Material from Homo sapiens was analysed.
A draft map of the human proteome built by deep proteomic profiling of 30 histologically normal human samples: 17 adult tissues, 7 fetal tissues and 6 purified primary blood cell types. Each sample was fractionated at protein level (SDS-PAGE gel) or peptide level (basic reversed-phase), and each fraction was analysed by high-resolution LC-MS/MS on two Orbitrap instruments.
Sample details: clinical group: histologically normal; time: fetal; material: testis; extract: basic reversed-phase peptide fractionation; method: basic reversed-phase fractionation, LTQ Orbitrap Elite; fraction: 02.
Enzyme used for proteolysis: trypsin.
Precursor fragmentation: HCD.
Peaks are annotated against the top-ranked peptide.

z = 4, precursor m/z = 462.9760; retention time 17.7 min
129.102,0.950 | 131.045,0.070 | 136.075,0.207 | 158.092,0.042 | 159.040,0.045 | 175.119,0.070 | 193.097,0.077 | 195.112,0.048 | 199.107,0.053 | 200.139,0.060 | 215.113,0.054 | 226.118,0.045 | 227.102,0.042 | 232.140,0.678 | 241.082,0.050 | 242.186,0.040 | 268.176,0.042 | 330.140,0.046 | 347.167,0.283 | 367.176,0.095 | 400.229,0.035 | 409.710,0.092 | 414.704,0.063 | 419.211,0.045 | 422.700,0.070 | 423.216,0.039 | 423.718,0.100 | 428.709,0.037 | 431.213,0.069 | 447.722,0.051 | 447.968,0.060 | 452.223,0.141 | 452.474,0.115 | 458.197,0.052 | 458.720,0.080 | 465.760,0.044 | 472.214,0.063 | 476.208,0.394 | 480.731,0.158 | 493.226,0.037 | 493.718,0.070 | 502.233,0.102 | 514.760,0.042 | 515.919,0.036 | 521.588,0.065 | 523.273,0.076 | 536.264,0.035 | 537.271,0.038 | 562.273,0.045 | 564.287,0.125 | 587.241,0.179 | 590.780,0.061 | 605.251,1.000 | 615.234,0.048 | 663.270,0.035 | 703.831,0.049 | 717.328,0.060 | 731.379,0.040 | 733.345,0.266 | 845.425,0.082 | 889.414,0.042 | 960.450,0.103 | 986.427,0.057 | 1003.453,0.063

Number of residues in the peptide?
A total of 15 residues.

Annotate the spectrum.
- y1 +R, 175.119
- y2 +G, 232.140
- y3 +D, 347.167
- y4 +E, 476.208
- y5 +E, 605.251
- y6 +K, 733.345
- y6(2+), 367.176
- y7(2+) +L, 423.718
- y9(2+) +YN, 562.273
- y10(2+) +G, 590.780
- y12(2+) +PE, 703.831
- y13(3+) +R, 521.588
- y14(3+) +K, 564.287
- b1 +[+43.0058]-D, 159.040
- b7, 889.414
- b8 +N, 1003.453
- b8(2+), 502.233
- y1-NH3, 158.092
- y2-NH3, 215.113
- y3-NH3, 330.140
- y4-H2O, 458.197
- y5-H2O, 587.241
- b8-NH3, 986.427
- b8-H2O(2+), 493.226
- b8-NH3(2+), 493.718
- a1, 131.045
- precursor-NH3(4+), 458.720
- int PE-CO, 199.107
- int PE, 227.102
- int LK, 242.186
- Imm-Y, 136.075

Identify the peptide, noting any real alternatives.
[+43.0058]-DKRPEGYNLKEEDGR (99%)

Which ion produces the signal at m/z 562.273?
mz=562.273; ion=y9(2+); description=the last 9 residues (YNLKEEDGR), charge 2+